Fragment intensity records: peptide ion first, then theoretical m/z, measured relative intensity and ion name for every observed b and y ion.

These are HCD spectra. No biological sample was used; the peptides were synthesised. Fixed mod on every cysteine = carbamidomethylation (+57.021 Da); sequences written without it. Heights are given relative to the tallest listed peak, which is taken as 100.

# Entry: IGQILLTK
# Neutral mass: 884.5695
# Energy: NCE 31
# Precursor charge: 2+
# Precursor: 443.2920
# peak_mz	Intensity	Ion
147.113	53.9	y1+
171.113	36.6	b2+
237.668	1.0	y4++
248.160	27.6	y2+
299.171	37.7	b3+
361.245	16.0	y3+
474.329	21.1	y4+
525.340	9.0	b5+
587.413	11.3	y5+
715.471	20.9	y6+
772.493	100.0	y7+

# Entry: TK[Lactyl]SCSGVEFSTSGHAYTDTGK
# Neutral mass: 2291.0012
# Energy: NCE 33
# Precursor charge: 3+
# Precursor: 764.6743
# peak_mz	Intensity	Ion
147.113	24.5	y1+
204.134	24.7	y2+
302.171	100.0	b2+
305.182	62.8	y3+
389.203	43.3	b3+
420.209	16.4	y4+
446.712	9.2	y8++
475.222	4.3	y9++
518.738	8.5	y10++
521.257	27.7	y5+
569.262	5.6	y11++
612.778	10.4	y12++
684.320	39.1	y6+
686.312	16.6	y13++
750.834	19.0	y14++
755.357	41.2	y7+
800.368	8.1	y15++
828.879	18.3	y16++
872.395	30.6	y17++
892.416	19.2	y8+
949.437	37.1	y9+
1036.469	40.5	y10+
1137.517	40.9	y11+
1224.549	69.3	y12+
1371.618	48.4	y13+
1500.660	45.6	y14+
1656.750	7.5	y16+
1743.782	7.1	y17+

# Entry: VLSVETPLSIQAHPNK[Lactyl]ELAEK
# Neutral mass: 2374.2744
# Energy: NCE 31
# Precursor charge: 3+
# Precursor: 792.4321
# peak_mz	Intensity	Ion
147.113	30.9	y1+
213.160	100.0	b2+
276.155	17.5	y2+
295.163	0.7	y5++
300.192	39.1	b3+
347.193	17.3	y3+
460.277	14.7	y4+
500.769	3.5	y8++
528.303	3.5	b5+
569.299	1.1	y9++
589.319	6.2	y5+
604.817	1.5	y10++
668.846	3.0	y11++
725.388	15.1	y12++
768.904	11.8	y13++
789.435	2.0	y6+
825.446	3.8	y14++
873.973	87.1	y15++
903.478	5.0	y7+
924.497	30.8	y16++
989.018	39.6	y17++
1000.531	58.6	y8+
1038.552	18.0	y18++
1050.570	0.3	b19++
1082.068	45.4	y19++
1137.590	15.5	y9+
1138.610	9.6	y20++
1208.627	4.9	y10+
1336.686	11.0	y11+
1449.770	1.5	y12+
1472.811	3.9	b14+
1536.802	2.9	y13+

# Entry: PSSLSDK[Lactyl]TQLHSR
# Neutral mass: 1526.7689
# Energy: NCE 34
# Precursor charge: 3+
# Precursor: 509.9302
# peak_mz	Intensity	Ion
175.119	100.0	y1+
185.092	32.4	b2+
262.151	47.2	y2+
272.124	14.8	b3+
399.210	57.1	y3+
471.262	16.8	y7++
512.294	52.6	y4+
572.291	19.8	y9++
628.833	8.5	y10++
640.353	46.1	y5+
672.349	16.3	y11++
715.865	8.3	y12++
741.400	72.4	y6+
888.431	6.2	b8+
941.516	28.8	y7+
1056.543	20.8	y8+
1143.575	62.4	y9+

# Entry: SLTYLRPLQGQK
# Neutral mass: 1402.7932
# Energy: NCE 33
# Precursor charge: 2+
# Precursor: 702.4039
# peak_mz	Intensity	Ion
147.113	100.0	y1+
201.123	86.3	b2+
302.171	53.0	b3+
332.193	53.4	y3+
460.251	12.1	y4+
551.822	20.0	y9++
602.346	76.2	y10++
658.888	22.3	y11++
670.388	70.5	y6+
734.420	55.0	b6+
826.489	43.0	y7+
939.573	58.8	y8+
944.556	22.0	b8+
1072.615	64.1	b9+
1102.637	65.1	y9+
1129.636	47.2	b10+
1203.684	89.9	y10+
1257.695	56.4	b11+

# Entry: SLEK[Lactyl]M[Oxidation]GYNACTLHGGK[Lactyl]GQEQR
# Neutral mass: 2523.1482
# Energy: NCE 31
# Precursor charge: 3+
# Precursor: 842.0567
# peak_mz	Intensity	Ion
175.119	47.6	y1+
201.123	100.0	b2+
303.178	40.4	y2+
309.154	3.6	y5++
330.166	84.4	b3+
432.220	2.3	y3+
449.205	2.5	b7++
506.226	0.7	b8++
530.282	28.6	b4+
534.763	34.4	y9++
560.279	4.1	y4+
591.305	11.2	y10++
617.300	23.4	y5+
641.829	11.0	y11++
677.317	11.9	b5+
734.339	14.7	b6+
797.355	1.5	b13++
825.866	5.3	b14++
874.438	20.6	y7+
924.426	43.0	y16++
931.459	82.1	y8+
954.435	9.0	b16++
1046.975	10.5	b18++
1068.518	64.5	y9+
1181.602	8.4	y10+
1282.650	8.2	y11+
1847.845	1.3	y16+

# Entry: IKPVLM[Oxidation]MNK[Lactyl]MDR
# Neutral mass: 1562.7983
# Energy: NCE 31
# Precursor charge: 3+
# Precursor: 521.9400
# peak_mz	Intensity	Ion
175.119	100.0	y1+
211.097	3.3	y3++
242.186	35.3	b2+
276.199	2.7	b5++
290.146	38.2	y2+
311.155	7.8	y4++
339.239	1.0	b3+
349.717	5.1	b6++
421.186	55.2	y3+
433.697	2.1	y6++
438.307	6.2	b4+
507.214	13.0	y7++
551.392	10.5	b5+
563.756	11.0	y8++
572.317	0.3	b9++
613.291	2.7	y9++
621.302	60.6	y4+
661.817	60.7	y10++
698.427	13.0	b6+
725.864	22.8	y11++
735.345	55.0	y5+
829.467	1.1	b7+
866.386	52.8	y6+
943.510	2.0	b8+
1013.421	21.1	y7+
1126.505	34.0	y8+
1225.574	3.2	y9+
1322.627	0.6	y10+

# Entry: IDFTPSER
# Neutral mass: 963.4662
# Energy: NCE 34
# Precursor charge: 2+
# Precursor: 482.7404
# peak_mz	Intensity	Ion
175.119	43.8	y1+
229.118	36.0	b2+
244.627	12.7	y4++
304.162	4.7	y2+
376.187	1.8	b3+
391.194	7.1	y3+
477.234	1.4	b4+
488.246	100.0	y4+
589.294	31.9	y5+
661.319	1.1	b6+
736.362	89.0	y6+
851.389	82.1	y7+

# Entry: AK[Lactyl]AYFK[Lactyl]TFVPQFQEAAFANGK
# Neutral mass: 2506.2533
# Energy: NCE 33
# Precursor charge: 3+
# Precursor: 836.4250
# peak_mz	Intensity	Ion
147.113	20.3	y1+
204.134	14.0	y2+
272.160	34.6	b2+
304.164	20.5	y6++
318.177	16.7	y3+
343.198	36.6	b3+
389.214	17.3	y4+
427.226	12.4	b6++
477.750	11.5	b7++
506.261	17.9	b4+
536.283	31.3	y5+
607.320	24.0	y6+
653.329	23.2	b5+
654.323	36.7	y12++
678.357	31.3	y7+
703.857	5.4	y13++
807.400	28.8	y8+
853.445	15.6	b6+
935.458	17.3	y9+
954.493	18.0	b7+
1082.526	43.6	y10+
1101.562	5.9	b8+
1118.557	9.6	y19++
1200.630	6.0	b9+
1210.585	11.1	y11+
1307.638	100.0	y12+

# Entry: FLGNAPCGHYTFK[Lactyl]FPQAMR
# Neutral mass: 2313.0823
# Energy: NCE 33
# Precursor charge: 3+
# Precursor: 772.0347
# peak_mz	Intensity	Ion
175.119	33.8	y1+
261.160	36.3	b2+
301.658	11.3	y5++
306.159	9.4	y2+
318.181	8.8	b3+
377.197	8.2	y3+
505.255	6.2	y4+
602.308	100.0	y5+
749.369	55.0	y11++
749.376	55.0	y6+
949.492	23.6	y7+
1096.561	32.8	y8+
1197.609	63.8	y9+
1360.672	62.6	y10+
1497.731	10.1	y11+
1554.752	14.8	y12+

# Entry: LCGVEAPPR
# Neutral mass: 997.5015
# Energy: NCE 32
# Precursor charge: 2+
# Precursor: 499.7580
# peak_mz	Intensity	Ion
175.119	32.7	y1+
272.172	16.7	y2+
274.122	37.4	b2+
331.143	18.4	b3+
369.224	39.2	y3+
440.262	39.8	y4+
443.216	19.5	y8++
569.304	53.3	y5+
630.292	0.9	b6+
668.373	22.0	y6+
725.394	100.0	y7+
885.425	21.9	y8+

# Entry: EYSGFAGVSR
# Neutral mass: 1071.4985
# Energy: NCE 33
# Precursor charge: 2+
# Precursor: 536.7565
# peak_mz	Intensity	Ion
175.119	16.5	y1+
262.151	15.7	y2+
293.113	6.3	b2+
318.677	1.9	y6++
361.219	5.0	y3+
418.241	57.5	y4+
489.278	81.0	y5+
636.346	21.5	y6+
693.368	45.4	y7+
780.400	100.0	y8+
943.463	3.5	y9+

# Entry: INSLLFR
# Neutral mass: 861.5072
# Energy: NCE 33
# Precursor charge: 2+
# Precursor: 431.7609
# peak_mz	Intensity	Ion
175.119	48.1	y1+
228.134	4.8	b2+
318.197	3.5	y5++
322.187	27.6	y2+
428.250	7.4	b4+
435.271	59.7	y3+
635.388	100.0	y5+